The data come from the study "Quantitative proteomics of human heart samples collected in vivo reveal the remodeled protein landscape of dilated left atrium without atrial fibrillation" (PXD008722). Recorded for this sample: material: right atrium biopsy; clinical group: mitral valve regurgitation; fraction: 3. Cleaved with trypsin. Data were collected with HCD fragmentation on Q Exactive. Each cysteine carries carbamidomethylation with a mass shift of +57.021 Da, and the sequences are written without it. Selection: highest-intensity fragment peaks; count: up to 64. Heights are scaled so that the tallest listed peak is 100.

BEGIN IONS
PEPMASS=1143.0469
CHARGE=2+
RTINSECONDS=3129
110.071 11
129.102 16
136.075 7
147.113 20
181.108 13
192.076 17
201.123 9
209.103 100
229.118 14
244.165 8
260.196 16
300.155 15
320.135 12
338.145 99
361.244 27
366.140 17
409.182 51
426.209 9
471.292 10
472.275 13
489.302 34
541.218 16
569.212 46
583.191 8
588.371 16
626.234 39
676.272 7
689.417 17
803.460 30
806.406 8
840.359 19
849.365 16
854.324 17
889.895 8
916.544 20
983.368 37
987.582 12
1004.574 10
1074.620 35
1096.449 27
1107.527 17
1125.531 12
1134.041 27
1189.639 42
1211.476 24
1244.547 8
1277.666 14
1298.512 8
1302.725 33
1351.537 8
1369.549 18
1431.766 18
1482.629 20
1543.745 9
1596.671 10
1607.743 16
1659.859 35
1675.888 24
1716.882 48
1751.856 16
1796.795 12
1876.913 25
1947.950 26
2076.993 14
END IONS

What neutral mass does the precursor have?
Using (m/z − 1.00728) × 2, the mass is 2284.079 Da.

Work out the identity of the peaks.
* 147.11 = y1 +K
* 260.20 = y2 +L
* 361.24 = y3 +T
* 489.30 = y4 +Q
* 588.37 = y5 +V
* 689.42 = y6 +T
* 803.46 = y7 +N
* 916.54 = y8 +L
* 987.58 = y9 +A
* 1074.62 = y10 +S
* 1189.64 = y11 +D
* 1302.73 = y12 +I
* 1431.77 = y13 +E
* 1659.86 = y15 +PM
* 1716.88 = y16 +G
* 1876.91 = y17 +C
* 1947.95 = y18 +A
* 2076.99 = y19 +E
* 1107.53 = y20^2+ +H
* 209.10 = b2 +AH
* 338.15 = b3 +E
* 409.18 = b4 +A
* 569.21 = b5 +C
* 626.23 = b6 +G
* 854.32 = b8 +PM
* 983.37 = b9 +E
* 1096.45 = b10 +I
* 1211.48 = b11 +D
* 1298.51 = b12 +S
* 1369.55 = b13 +A
* 1482.63 = b14 +L
* 1596.67 = b15 +N
* 849.37 = b16^2+ +T
* 1796.80 = b17 +V
* 129.10 = y1-18
* 471.29 = y4-18
* 472.28 = y4-17
* 320.14 = b3-18
* 1351.54 = b13-18
* 676.27 = b13-18^2+
* 840.36 = b16-18^2+
* 889.90 = b17-18^2+
* 181.11 = a2
* 541.22 = a5
* 1134.04 = precursor-18^2+
* 201.12 = internal TV
* 229.12 = internal ID
* 110.07 = Imm-H

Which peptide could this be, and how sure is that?
AHEACGPMEIDSALNTVQTLK 0.99